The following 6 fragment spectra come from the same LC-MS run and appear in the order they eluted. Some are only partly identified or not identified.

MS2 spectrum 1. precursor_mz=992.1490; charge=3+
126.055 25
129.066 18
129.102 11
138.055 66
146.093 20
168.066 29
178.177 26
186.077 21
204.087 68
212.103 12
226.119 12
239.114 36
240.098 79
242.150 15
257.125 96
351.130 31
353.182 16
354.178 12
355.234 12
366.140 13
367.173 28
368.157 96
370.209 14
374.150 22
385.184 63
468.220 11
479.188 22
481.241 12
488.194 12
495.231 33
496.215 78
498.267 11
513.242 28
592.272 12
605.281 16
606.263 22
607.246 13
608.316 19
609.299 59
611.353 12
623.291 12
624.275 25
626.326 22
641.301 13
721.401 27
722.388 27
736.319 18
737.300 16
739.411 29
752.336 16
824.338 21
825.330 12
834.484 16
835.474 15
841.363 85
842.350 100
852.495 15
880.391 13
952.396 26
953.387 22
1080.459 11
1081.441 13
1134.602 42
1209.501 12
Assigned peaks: {"374.150": "y3 +HMS", "488.194": "y4 +N", "842.350": "y7 +PQQ[+0.9840]", "257.125": "b2 +QQ", "385.184": "b3 +Q", "513.242": "b4 +Q", "626.326": "b5 +L", "739.411": "b6 +L", "852.495": "b7 +I", "824.338": "y7-H2O", "952.396": "y8-H2O", "953.387": "y8-NH3", "1080.459": "y9-H2O", "1081.441": "y9-NH3", "1209.501": "y10-NH3", "239.114": "b2-H2O", "240.098": "b2-NH3", "367.173": "b3-H2O", "368.157": "b3-NH3", "495.231": "b4-H2O", "496.215": "b4-NH3", "608.316": "b5-H2O", "609.299": "b5-NH3", "721.401": "b6-H2O", "722.388": "b6-NH3", "834.484": "b7-H2O", "835.474": "b7-NH3", "226.119": "int QP", "242.150": "int QL", "354.178": "int QQP", "355.234": "int QLL", "370.209": "int QQL", "498.267": "int QQQL", "606.263": "int PQQ[+0.9840]NH", "737.300": "int PQQ[+0.9840]NHM"}
Best hit: QQQQLLIQQQQQQQQQQPQQ[+0.9840]NHMS
Confidence: possible, 50%
Competing matches: QQQQLLIQQQQQQQQQQPQ[+0.9840]QNHMS [unlikely, 25%]
The doubt is over which residue is modified.

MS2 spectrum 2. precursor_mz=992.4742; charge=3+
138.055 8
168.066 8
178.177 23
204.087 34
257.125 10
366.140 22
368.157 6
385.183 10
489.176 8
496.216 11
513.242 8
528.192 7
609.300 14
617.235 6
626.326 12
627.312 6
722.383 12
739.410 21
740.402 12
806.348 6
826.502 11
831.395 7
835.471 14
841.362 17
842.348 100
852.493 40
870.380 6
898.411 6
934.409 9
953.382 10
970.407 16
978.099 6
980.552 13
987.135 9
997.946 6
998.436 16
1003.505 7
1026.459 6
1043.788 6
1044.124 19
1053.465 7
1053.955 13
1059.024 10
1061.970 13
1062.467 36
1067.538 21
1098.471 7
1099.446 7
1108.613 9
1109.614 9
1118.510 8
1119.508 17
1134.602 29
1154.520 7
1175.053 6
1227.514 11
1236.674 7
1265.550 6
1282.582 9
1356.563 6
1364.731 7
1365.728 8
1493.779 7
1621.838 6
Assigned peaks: {"489.176": "y4", "617.235": "y5 +Q", "842.348": "y7 +PQ", "970.407": "y8 +Q", "1098.471": "y9 +Q", "806.348": "y13++", "870.380": "y14++ +Q", "934.409": "y15++ +Q", "998.436": "y16++ +Q", "1062.467": "y17++ +Q", "257.125": "b2 +QQ", "385.183": "b3 +Q", "513.242": "b4 +Q", "626.326": "b5 +L", "739.410": "b6 +L", "852.493": "b7 +I", "980.552": "b8 +Q", "1108.613": "b9 +Q", "1236.674": "b10 +Q", "1364.731": "b11 +Q", "1493.779": "b12 +Q[+0.9840]", "1621.838": "b13 +Q", "953.382": "y8-NH3", "1053.465": "y17-H2O++", "1053.955": "y17-NH3++", "368.157": "b3-NH3", "496.216": "b4-NH3", "609.300": "b5-NH3", "722.383": "b6-NH3", "835.471": "b7-NH3", "1109.614": "b9 iso1", "1365.728": "b11 iso1"}
Best hit: QQQQLLIQQQQQ[+0.9840]QQQQQPQQN[+0.9840]HMS
Confidence: unlikely, 35%
Competing matches: QQQQLLIQQQQQQQQ[+0.9840]QQPQQN[+0.9840]HMS [unlikely, 25%]; QQQQLLIQQQQQQQQQ[+0.9840]QPQQN[+0.9840]HMS [unlikely, 20%]; QQQQLLIQQQQQQ[+0.9840]QQQQPQQN[+0.9840]HMS [unlikely, 10%]
The doubt is over which residue is modified.
Source protein: Protein lin-7 homolog A (Lin7a, Q8JZS0)

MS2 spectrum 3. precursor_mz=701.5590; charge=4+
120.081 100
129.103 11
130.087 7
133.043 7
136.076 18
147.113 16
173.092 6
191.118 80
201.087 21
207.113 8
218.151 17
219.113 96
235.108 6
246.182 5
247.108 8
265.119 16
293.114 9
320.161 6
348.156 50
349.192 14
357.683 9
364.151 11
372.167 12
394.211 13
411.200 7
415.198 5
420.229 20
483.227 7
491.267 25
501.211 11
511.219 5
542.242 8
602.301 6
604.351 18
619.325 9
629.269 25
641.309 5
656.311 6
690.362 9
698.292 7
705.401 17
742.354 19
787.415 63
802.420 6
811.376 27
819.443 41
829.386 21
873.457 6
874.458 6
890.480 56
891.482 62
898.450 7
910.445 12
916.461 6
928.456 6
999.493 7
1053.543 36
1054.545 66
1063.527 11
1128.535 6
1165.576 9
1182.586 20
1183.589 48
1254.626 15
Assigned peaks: {"147.113": "y1 +K", "246.182": "y2 +V", "619.325": "y5 +NQM", "690.362": "y6 +A", "787.415": "y7 +P", "394.211": "y7++", "916.461": "y8 +E", "1063.527": "y9 +F", "235.108": "b2 +AY", "372.167": "b3 +H", "501.211": "b4 +E", "629.269": "b5 +Q", "742.354": "b6 +L", "829.386": "b7 +S", "415.198": "b7++", "928.456": "b8 +V", "999.493": "b9 +A", "698.292": "b12++ +E[+52.9115]IT", "129.103": "y1-H2O", "130.087": "y1-NH3", "602.301": "y5-NH3", "898.450": "y8-H2O", "811.376": "b7-H2O", "910.445": "b8-H2O", "207.113": "a2", "411.200": "int PANQ", "542.242": "int PANQM", "641.309": "int PANQMV", "120.081": "imm. F", "133.043": "imm. C(cam)", "136.076": "imm. Y"}
Best hit: AYHEQLSVAEITNAC[+57.0215]FEPANQMVK, carrying an iron(III) ion in place of three protons (+52.911 Da) at an undetermined site
Confidence: probable, 90%

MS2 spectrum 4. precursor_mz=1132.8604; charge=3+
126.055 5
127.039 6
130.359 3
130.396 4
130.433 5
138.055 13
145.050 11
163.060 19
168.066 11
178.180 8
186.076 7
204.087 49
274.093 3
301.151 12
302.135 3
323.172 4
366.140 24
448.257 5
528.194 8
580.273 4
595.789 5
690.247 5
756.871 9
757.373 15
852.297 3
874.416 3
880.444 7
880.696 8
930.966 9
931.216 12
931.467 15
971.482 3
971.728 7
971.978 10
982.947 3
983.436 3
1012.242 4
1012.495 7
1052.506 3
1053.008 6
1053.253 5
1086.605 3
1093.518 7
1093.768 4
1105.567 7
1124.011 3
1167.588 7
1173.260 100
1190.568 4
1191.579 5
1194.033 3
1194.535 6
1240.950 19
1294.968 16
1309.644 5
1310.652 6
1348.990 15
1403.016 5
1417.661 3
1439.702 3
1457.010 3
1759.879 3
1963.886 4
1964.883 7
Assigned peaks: {"874.416": "y8", "1194.535": "b10", "1964.883": "b16", "982.947": "b16++"}
Best hit: AAC[+57.0215]EQLHQQQQQQQEETTAATLLLQGEEEG
Confidence: possible, 60%

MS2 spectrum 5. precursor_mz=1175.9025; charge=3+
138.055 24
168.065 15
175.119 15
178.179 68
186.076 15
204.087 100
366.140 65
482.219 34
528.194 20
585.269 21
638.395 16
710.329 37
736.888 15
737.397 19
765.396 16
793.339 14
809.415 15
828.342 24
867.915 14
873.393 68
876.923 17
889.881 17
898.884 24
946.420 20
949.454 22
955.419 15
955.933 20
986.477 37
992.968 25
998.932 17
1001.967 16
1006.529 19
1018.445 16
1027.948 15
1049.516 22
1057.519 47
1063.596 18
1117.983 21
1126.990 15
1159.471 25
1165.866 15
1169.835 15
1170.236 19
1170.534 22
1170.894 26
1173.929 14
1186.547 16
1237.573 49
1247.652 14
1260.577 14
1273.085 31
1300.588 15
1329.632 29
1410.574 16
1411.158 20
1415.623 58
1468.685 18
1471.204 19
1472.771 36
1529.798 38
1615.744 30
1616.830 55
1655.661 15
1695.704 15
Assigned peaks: nothing assigned
Best hit: no peptide assigned

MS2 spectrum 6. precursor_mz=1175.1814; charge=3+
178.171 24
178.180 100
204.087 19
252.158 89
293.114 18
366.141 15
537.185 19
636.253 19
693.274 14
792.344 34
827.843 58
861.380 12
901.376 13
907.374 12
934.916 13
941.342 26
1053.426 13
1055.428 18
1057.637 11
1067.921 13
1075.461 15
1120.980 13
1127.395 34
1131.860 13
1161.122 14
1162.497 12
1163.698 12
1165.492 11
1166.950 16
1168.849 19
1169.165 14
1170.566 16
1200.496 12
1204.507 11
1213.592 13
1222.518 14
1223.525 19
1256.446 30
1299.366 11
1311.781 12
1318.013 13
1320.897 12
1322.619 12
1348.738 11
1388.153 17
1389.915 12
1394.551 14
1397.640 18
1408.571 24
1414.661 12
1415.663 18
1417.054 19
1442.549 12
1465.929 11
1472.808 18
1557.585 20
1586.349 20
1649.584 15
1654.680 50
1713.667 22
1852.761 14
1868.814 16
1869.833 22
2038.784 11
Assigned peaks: {"1053.426": "y10", "1200.496": "y11 +F", "1654.680": "y16", "827.843": "y16++", "901.376": "y17++ +F", "1414.661": "b13", "861.380": "b15++ +C[+57.0215]F", "1868.814": "b16 +F", "934.916": "b16++", "1397.640": "b13-NH3", "1169.165": "prec-NH3+++", "1415.663": "b13 iso1", "1869.833": "b16 iso1"}
Best hit: QTFTGHESDINAIC[+57.0215]FFPN[+0.9840]GNAFATGSDDATC[+57.0215]R isolated at M+1
Confidence: possible, 60%

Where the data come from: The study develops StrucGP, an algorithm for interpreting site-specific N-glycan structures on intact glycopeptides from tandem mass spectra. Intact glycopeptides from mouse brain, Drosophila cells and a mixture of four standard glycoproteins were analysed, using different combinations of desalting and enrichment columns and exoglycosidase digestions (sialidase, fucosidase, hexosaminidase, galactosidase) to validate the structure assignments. Proteins reduced (DTT), alkylated (iodoacetamide), trypsin digested twice, desalted on C18/HLB; intact glycopeptides enriched by Oasis MAX and/or ZIC-HILIC in different orders; some treated with exoglycosidases; LC-MS/MS on Orbitrap Fusion Lumos with stepped collision energy. Peptides were produced with trypsin as the protease. MS2 spectra: HCD, acquired on Orbitrap Fusion Lumos.